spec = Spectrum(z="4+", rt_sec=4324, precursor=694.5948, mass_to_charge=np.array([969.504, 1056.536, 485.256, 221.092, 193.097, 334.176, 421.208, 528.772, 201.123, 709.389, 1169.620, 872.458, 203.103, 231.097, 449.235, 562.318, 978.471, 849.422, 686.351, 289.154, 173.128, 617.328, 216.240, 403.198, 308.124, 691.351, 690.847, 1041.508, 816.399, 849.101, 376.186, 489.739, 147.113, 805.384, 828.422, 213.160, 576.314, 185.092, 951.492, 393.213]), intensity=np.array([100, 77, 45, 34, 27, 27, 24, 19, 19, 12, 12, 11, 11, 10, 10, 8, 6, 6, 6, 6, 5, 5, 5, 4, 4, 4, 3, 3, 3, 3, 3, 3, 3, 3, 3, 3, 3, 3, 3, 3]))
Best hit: TEVVEHPEVFTVEEMM[+15.9949]PHIQHLK (0.25) or TEVVEHPEVFTVEEM[+15.9949]MPHIQHLK (0.20) or something unlisted (0.55)
These differ only in where the modification sits.
Measured neutral mass: 2774.350 Da
Annotated peaks, assuming the first: 147.113 is y(1); 203.103 is a(2); 231.097 is b(2); 849.101 is y(21)+++
Likely co-fragmented peptide: GYISPYFINTSK, 2+, precursor 695.36. Ions: 221.092 is b(2); 334.176 is b(3); 421.208 is b(4); 449.235 is y(4); 562.318 is y(5); 709.389 is y(6); 969.504 is y(8); 1056.536 is y(9); 1169.620 is y(10)

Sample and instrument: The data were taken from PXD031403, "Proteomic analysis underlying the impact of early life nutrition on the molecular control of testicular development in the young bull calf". Material from Bos taurus was analysed. Testis tissue homogenized, digested with PreOmics iST kit; label-free DDA on Q Exactive HF-X with M-Class UPLC, C18 column, 85 min gradient. Sample details: material: testes parenchyma. The sample was digested using trypsin. MS/MS fragmentation: HCD.